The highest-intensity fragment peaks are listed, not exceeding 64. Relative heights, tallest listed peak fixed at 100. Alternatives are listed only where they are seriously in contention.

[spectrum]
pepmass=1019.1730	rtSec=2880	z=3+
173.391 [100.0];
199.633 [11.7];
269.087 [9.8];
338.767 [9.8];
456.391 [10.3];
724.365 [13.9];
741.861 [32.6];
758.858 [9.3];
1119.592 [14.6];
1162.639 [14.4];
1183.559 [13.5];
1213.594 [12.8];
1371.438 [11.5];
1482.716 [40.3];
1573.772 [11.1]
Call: MVTNELMGEKLDIVPFSEDVVEYLER
Assignment confidence: 60%
Competing matches: other - 40%
Precursor neutral mass: 3054.497 Da
Annotated peaks:
y12++	741.861
y12	1482.716
b14	1573.772

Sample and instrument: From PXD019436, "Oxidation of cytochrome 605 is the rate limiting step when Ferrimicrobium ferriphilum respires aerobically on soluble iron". Taxon: Ferrimicrobium acidiphilum DSM 19497. Sample conditions: run type: fraction series; strain: DSM 19497; material: cells; fraction: basic reverse phase fraction 11. The digest was prepared with trypsin. Acquired on Orbitrap Fusion with HCD.